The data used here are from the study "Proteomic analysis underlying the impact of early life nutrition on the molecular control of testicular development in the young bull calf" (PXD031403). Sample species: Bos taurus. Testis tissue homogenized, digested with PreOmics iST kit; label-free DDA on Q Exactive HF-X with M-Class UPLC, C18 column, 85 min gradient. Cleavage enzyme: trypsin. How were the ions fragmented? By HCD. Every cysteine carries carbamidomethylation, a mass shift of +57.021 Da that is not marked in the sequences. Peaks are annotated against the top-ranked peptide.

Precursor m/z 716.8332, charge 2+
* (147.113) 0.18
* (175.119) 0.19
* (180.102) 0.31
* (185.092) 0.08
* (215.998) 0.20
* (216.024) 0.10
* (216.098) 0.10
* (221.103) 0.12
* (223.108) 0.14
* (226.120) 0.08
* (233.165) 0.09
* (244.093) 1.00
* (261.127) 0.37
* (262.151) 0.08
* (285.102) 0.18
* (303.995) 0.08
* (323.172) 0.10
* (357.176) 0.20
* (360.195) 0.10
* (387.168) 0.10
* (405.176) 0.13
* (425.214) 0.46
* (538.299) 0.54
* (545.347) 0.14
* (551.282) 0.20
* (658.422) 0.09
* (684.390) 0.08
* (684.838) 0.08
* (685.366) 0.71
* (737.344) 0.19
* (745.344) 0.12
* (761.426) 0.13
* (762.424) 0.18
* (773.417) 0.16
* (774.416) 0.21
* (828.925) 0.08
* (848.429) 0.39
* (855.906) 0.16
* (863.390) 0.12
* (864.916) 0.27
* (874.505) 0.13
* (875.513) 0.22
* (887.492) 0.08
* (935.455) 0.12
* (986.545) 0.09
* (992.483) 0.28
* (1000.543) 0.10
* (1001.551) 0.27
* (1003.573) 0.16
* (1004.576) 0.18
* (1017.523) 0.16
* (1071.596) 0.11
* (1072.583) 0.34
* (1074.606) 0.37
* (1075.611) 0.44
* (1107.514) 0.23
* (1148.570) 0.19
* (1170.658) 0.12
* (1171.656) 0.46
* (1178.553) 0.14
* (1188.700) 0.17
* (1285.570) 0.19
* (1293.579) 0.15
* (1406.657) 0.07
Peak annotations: y1 147.11, b2-CH4SO 221.10, b2 285.10, precursor-CH4SO^2+ 684.84, y8 1017.52, y9 1148.57
Potential peptides:
#1 M(+15.99)HMWVEDILDK - 90%
Chemical formula: C63H97N15O19S2
Precursor mass error: -0.6 ppm
Explained intensity: 7%
Bond coverage: 3 of 10
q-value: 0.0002
Taxon: Bos taurus
Observed mass: 1431.652 Da
Residues whose order the peaks leave open: M1-H2, W4-D10